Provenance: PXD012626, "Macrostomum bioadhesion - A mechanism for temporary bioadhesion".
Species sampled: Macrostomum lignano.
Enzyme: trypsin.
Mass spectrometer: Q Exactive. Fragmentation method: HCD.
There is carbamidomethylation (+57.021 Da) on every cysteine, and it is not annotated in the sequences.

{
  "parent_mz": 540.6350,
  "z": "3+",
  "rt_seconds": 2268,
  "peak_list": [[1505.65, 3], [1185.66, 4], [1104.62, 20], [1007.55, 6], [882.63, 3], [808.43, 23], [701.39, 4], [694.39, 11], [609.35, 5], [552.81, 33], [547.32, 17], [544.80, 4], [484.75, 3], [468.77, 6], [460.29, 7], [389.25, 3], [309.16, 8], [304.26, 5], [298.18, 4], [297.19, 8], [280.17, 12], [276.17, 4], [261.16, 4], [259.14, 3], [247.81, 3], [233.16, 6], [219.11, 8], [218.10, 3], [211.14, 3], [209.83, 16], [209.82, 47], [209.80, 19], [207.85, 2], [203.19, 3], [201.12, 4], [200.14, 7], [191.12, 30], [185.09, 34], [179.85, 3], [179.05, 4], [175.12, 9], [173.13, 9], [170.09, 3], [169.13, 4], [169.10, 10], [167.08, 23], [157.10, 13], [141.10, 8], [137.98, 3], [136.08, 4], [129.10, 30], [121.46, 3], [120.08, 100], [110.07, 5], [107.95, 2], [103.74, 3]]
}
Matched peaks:
- 120.08: F immonium
- 141.10: int AP-CO
- 157.10: int PS-CO
- 167.08: int PS-H2O
- 169.10: int AP
- 173.13: int SI-CO
- 175.12: y1
- 185.09: int PS
- 191.12: a2
- 200.14: int AK
- 201.12: int SI
- 211.14: int IP
- 219.11: b2
- 259.14: y2-NH3
- 276.17: y2
- 280.17: int PSI-H2O
- 297.19: int PAK
- 298.18: int PSI
- 389.25: y3
- 460.29: y4
- 468.77: y8^2+
- 547.32: y5
- 552.81: y10^2+
- 609.35: y11^2+
- 694.39: y6
- 701.39: y13^2+
- 808.43: y7
- 1007.55: y9
- 1104.62: y10
Peptide matches:
- FAPSIPAKNFSALTR 0.99
PTMs: none
Elemental formula: C75H118N20O20
Intensity explained: 68%
Backbone bonds with an ion: 12 of 14
Precursor neutral mass: 1618.883 Da
Order taken from the database: F1-A2, P3-S4